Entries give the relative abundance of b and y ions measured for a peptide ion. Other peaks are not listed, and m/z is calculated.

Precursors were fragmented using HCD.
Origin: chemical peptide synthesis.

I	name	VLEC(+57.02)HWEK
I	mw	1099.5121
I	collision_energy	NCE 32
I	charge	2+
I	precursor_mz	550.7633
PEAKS
147.113 <21> = y1 / 213.160 <46> = b2 / 276.155 <9> = y2 / 342.202 <5> = b3 / 380.166 <6> = y5++
444.687 <15> = y6++ / 462.235 <31> = y3 / 501.229 <66> = y7++ / 502.233 <1> = b4 / 599.294 <26> = y4
639.292 <7> = b5 / 759.324 <49> = y5 / 825.371 <9> = b6 / 888.367 <100> = y6 / 954.414 <10> = b7
1001.451 <46> = y7

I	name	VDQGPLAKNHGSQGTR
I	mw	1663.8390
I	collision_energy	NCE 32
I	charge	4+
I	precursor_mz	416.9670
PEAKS
175.119 <21> = y1 / 215.103 <15> = b2 / 333.188 <15> = y3 / 371.683 <8> = y7++ / 422.562 <21> = y12+++
428.705 <16> = y8++ / 441.569 <21> = y13+++ / 461.247 <15> = y4 / 492.752 <30> = y9++ / 522.597 <14> = y15+++
528.271 <43> = y10++ / 548.279 <19> = y5 / 584.813 <18> = y11++ / 605.300 <53> = y6 / 633.339 <48> = y12++
661.850 <100> = y13++ / 742.359 <14> = y7 / 856.402 <23> = y8 / 984.497 <7> = y9

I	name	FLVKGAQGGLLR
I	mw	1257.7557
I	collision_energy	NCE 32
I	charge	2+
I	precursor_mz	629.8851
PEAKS
175.119 <7> = y1 / 261.160 <57> = b2 / 288.203 <1> = y2 / 360.228 <6> = b3 / 401.287 <1> = y3
450.275 <48> = y9++ / 458.309 <2> = y4 / 488.323 <1> = b4 / 499.809 <30> = y10++ / 515.330 <9> = y5
545.345 <3> = b5 / 556.351 <7> = y11++ / 616.382 <2> = b6 / 643.389 <10> = y6 / 714.426 <13> = y7
744.440 <1> = b7 / 771.447 <100> = y8 / 858.483 <1> = b9 / 899.542 <44> = y9 / 971.567 <1> = b10
998.611 <23> = y10 / 1084.651 <1> = b11 / 1111.695 <1> = y11

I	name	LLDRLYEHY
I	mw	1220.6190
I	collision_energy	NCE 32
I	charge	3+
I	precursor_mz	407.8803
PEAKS
182.081 <22> = y1 / 227.175 <9> = b2 / 319.140 <50> = y2 / 342.202 <1> = b3 / 440.719 <22> = y6++
448.183 <7> = y3 / 498.233 <57> = y7++ / 498.303 <7> = b4 / 554.775 <100> = y8++ / 611.246 <5> = y4
611.388 <1> = b5 / 724.330 <5> = y5 / 774.451 <2> = b6 / 880.431 <1> = y6 / 903.493 <4> = b7
995.458 <3> = y7

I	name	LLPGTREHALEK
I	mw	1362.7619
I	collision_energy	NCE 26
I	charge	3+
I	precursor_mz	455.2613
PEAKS
147.113 <3> = y1 / 227.175 <10> = b2 / 276.155 <2> = y2 / 389.239 <1> = y3 / 520.778 <4> = y9++
569.304 <100> = y10++ / 625.846 <3> = y11++

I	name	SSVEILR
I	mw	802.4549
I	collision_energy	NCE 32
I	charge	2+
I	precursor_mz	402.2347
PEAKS
175.071 <19> = b2 / 175.119 <25> = y1 / 274.140 <1> = b3 / 288.203 <12> = y2 / 315.203 <1> = y5++
401.287 <43> = y3 / 403.182 <1> = b4 / 530.330 <100> = y4 / 629.398 <51> = y5 / 716.430 <10> = y6

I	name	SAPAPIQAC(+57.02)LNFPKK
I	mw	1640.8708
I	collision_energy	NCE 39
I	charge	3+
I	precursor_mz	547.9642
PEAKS
147.113 <26> = y1 / 159.076 <38> = b2 / 256.129 <8> = b3 / 275.208 <19> = y2 / 327.166 <3> = b4
372.261 <100> = y3 / 453.747 <4> = y7++ / 489.266 <5> = y8++ / 519.329 <33> = y4 / 553.295 <6> = y9++
609.837 <3> = y10++ / 633.372 <35> = y5 / 658.363 <19> = y11++ / 693.882 <5> = y12++ / 746.456 <29> = y6
906.487 <34> = y7 / 977.524 <54> = y8 / 1105.582 <42> = y9 / 1218.666 <11> = y10 / 1315.719 <11> = y11

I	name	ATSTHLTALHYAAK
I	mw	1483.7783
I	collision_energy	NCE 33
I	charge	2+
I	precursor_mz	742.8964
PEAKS
147.113 <60> = y1 / 173.092 <16> = b2 / 218.150 <41> = y2 / 289.187 <42> = y3 / 452.250 <51> = y4
494.285 <9> = y9++ / 498.231 <43> = b5 / 517.275 <74> = b10++ / 562.814 <51> = y10++ / 589.309 <31> = y5
598.807 <68> = b11++ / 611.315 <50> = b6 / 613.338 <18> = y11++ / 656.854 <39> = y12++ / 669.844 <25> = b13++
702.393 <27> = y6 / 707.378 <22> = y13++ / 712.362 <26> = b7 / 773.430 <22> = y7 / 783.400 <24> = b8
874.478 <100> = y8 / 896.484 <53> = b9 / 987.562 <85> = y9 / 1033.542 <23> = b10 / 1124.621 <24> = y10
1196.606 <17> = b11 / 1267.643 <12> = b12

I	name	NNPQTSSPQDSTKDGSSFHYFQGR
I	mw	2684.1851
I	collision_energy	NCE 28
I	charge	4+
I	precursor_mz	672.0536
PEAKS
229.093 <31> = b2 / 326.146 <4> = b3 / 404.198 <7> = y6++ / 507.267 <6> = y4 / 510.576 <2> = y13+++
539.587 <2> = y14+++ / 593.275 <8> = y10++ / 642.284 <3> = b6 / 650.789 <5> = y11++ / 652.966 <25> = y17+++
670.331 <9> = y5 / 681.977 <25> = y18+++ / 710.987 <24> = y19+++ / 744.670 <36> = y20+++ / 787.356 <8> = y21+++
807.390 <3> = y6 / 808.876 <6> = y14++ / 818.691 <4> = b22+++ / 819.707 <100> = y22+++ / 826.369 <3> = b8
866.374 <5> = b17++ / 866.390 <5> = y15++ / 978.945 <7> = y17++ / 1022.461 <4> = y18++ / 1065.977 <4> = y19++
1116.501 <10> = y20++